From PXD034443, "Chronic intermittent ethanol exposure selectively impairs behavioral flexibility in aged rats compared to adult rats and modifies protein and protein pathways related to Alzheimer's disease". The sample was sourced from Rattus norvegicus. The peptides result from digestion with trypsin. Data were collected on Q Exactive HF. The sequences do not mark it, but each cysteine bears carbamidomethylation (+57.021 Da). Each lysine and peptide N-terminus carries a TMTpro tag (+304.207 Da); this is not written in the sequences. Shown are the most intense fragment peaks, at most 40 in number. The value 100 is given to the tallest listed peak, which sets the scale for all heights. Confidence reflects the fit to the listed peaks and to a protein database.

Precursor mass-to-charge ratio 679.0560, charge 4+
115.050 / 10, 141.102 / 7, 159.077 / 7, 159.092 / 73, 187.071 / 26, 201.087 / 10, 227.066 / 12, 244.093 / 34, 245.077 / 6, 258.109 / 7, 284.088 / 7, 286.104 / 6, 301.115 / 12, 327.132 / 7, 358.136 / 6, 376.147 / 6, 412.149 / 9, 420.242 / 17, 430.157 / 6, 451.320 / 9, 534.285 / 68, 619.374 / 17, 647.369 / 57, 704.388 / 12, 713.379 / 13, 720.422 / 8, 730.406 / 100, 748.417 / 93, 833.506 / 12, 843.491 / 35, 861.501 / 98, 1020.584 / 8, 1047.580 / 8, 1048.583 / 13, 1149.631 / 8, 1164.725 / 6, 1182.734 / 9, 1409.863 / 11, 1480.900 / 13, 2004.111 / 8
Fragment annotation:
b4-H2O 730.406
b5 861.501
b4 748.417
W immonium 159.092
b2 534.285
b3 647.369
b5-H2O 843.491
y2-H2O 244.093
int GE 187.071
a3 619.374
b1 420.242
y3-H2O 301.115
a5 833.506
y1-H2O 115.050
int EA 201.087
b6 1047.580
a4 720.422
int GE-CO 159.077
int EAG 258.109
y4-H2O 358.136
y4 376.147
int QGDE 430.157
y2-NH3 245.077
Possible identities:
1. DNLTLWTSDTQGDEAEAGEGGEN, 90%
Modified residues: only the fixed ones | Calculated mass: 2712.1959 Da | Backbone bonds with an ion: 7 of 22 | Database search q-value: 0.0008 | Neutral mass: 2712.195 Da